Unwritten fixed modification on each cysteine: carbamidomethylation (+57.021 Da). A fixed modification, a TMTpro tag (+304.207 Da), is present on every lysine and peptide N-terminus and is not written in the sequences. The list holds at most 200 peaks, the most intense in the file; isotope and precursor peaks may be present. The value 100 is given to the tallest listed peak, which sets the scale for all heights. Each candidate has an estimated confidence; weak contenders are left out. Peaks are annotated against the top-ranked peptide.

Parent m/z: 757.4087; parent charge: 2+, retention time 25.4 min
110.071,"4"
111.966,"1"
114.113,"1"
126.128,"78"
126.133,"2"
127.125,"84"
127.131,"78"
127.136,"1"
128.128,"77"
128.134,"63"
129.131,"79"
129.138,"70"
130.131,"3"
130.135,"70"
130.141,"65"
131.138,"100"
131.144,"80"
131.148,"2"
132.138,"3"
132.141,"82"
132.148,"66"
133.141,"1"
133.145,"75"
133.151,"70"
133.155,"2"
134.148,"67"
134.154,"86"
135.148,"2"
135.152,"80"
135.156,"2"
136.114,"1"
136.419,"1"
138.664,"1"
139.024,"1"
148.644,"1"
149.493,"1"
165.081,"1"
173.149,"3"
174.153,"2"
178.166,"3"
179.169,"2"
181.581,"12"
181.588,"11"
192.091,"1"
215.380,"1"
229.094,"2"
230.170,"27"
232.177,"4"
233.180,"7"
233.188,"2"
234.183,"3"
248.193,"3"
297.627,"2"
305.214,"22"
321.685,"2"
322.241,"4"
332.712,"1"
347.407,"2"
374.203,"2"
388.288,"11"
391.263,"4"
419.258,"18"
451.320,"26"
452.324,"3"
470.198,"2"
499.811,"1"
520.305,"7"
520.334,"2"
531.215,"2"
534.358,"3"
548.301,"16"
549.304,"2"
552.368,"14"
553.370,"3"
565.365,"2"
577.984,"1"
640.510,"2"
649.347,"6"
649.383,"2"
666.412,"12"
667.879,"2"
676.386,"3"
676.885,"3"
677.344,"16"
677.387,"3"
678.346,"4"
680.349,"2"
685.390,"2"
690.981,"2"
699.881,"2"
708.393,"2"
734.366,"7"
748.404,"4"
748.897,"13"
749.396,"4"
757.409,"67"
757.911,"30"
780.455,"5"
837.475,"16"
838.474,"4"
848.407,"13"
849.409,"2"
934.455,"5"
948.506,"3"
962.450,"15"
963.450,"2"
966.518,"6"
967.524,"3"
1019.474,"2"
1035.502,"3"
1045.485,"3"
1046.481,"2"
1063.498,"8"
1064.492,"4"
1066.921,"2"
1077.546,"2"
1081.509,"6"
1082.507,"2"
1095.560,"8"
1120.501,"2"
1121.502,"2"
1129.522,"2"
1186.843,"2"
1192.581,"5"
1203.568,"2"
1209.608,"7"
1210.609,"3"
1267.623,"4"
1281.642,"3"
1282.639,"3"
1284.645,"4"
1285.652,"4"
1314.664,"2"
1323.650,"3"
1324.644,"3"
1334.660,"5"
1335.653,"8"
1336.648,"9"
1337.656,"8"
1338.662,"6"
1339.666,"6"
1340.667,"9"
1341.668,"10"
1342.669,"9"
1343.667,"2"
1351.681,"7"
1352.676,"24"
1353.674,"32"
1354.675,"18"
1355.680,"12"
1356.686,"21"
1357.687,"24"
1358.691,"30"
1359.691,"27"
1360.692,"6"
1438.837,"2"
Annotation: 126.128 is reporter | 126.133 is reporter | 127.125 is reporter | 127.131 is reporter | 127.136 is reporter | 128.128 is reporter | 128.134 is reporter | 129.131 is reporter | 129.138 is reporter | 130.131 is reporter | 130.135 is reporter | 130.141 is reporter | 131.138 is reporter | 131.144 is reporter | 131.148 is reporter | 132.138 is reporter | 132.141 is reporter | 132.148 is reporter | 133.141 is reporter | 133.145 is reporter | 133.151 is reporter | 133.155 is reporter | 134.148 is reporter | 134.154 is reporter | 135.148 is reporter | 135.152 is reporter | 135.156 is reporter | 305.214 is whole tag | 391.263 is a1 | 419.258 is b1 | 451.320 is y1 | 452.324 is y1 isotope | 520.305 is a2 | 534.358 is y2-18 | 548.301 is b2 | 549.304 is b2 isotope | 552.368 is y2 | 553.370 is y2 isotope | 649.347 is a3 | 649.383 is y3-17 | 666.412 is y3 | 677.344 is b3 | 678.346 is b3 isotope | 734.366 is b4 | 748.404 is prec-18(2+) | 748.897 is prec-17(2+) | 749.396 is prec-17(2+) isotope | 757.409 is prec(2+) | 757.911 is prec(2+) isotope | 780.455 is y4 | 837.475 is y5 | 838.474 is y5 isotope | 848.407 is b5 | 849.409 is b5 isotope | 934.455 is a6 | 948.506 is y6-18 | 962.450 is b6 | 963.450 is b6 isotope | 966.518 is y6 | 967.524 is y6 isotope | 1035.502 is a7 | 1045.485 is b7-18 | 1046.481 is b7-18 isotope | 1063.498 is b7 | 1064.492 is b7 isotope | 1077.546 is y7-18 | 1095.560 is y7
Assignment: NEEGNNTK
How sure: very high
PTMs: only the fixed ones; Theoretical neutral mass: 1512.8029 Da; Error: -0.1 ppm; Cleavages seen: 7 of 7; From protein: tRNA (guanine(26)-N(2))-dimethyltransferase (PF3D7_1319300, Q8IEC3); Protein's organism: Plasmodium falciparum; Order not fixed by the main ion series: none

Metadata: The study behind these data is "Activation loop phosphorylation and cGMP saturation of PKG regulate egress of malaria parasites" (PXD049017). The sample under study is from Plasmodium falciparum 3D7. Protein cleavage by trypsin. Instrument: Orbitrap Eclipse; fragmentation: HCD.